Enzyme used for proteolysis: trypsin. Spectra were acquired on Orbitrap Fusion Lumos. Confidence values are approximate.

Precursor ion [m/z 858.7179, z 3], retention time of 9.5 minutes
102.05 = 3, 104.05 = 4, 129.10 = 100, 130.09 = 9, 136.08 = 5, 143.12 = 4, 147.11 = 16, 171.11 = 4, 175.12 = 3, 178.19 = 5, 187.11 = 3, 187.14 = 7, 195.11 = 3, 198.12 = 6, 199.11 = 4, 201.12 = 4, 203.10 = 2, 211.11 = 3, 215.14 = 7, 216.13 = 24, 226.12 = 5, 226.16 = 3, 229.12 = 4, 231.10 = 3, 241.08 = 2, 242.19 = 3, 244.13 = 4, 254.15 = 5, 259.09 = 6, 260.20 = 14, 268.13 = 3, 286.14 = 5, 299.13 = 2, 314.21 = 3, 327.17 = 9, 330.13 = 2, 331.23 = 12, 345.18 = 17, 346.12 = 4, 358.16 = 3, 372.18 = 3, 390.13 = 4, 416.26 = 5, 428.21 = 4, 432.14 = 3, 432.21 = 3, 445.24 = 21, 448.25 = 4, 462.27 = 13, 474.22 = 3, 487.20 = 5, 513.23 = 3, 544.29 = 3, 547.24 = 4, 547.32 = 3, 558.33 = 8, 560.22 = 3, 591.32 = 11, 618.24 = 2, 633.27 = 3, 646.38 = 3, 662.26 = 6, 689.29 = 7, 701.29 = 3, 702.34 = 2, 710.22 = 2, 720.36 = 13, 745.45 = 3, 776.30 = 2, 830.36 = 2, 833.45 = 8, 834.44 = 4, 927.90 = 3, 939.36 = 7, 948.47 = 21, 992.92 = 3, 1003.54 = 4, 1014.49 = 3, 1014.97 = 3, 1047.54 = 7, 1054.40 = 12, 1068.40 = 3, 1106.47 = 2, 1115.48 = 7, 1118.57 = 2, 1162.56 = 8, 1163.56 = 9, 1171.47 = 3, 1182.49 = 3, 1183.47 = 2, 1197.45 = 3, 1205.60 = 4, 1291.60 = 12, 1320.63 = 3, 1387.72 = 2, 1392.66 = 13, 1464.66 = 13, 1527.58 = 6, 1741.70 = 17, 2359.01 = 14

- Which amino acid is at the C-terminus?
  K (lysine).

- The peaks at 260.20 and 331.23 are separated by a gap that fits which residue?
  Observed 71.03, residue mass 71.04, matched to alanine (A).

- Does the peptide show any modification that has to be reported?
  None.

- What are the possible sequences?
  * SKESDDNYDKTEDVDIEEMALK | confident

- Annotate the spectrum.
  y1 147.11
y2 260.20
y3 331.23
y4 462.27
y5 591.32
y6 720.36
y7 833.45
y8 948.47
y9 1047.54
y10 1162.56
y11 1291.60
y12 1392.66
y19++ 1115.48
y20 2359.01
b2 216.13
b3 345.18
b4 432.21
b5 547.24
b6 662.26
b7 776.30
b8 939.36
b9 1054.40
b10 1182.49
b15 1741.70
b16++ 927.90
y1-H2O 129.10
y1-NH3 130.09
y2-H2O 242.19
y3-NH3 314.21
y4-NH3 445.24
y6-H2O 702.34
y19-H2O++ 1106.47
b2-H2O 198.12
b2-NH3 199.11
b3-H2O 327.17
b11-H2O++ 633.27
internal DI-CO 201.12
internal TE-CO 203.10
internal DI 229.12
internal TE 231.10
internal EE-H2O 241.08
internal DK 244.13
internal EE 259.09
internal DVD 330.13
internal TED 346.12
internal DIE 358.16
internal EEM 390.13
internal DKTE 474.22
internal DIEE 487.20
imm E 102.05
imm M 104.05
imm Y 136.08

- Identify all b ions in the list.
  b2, b3, b4, b5, b6, b7, b8, b9, b10, b15 and b16.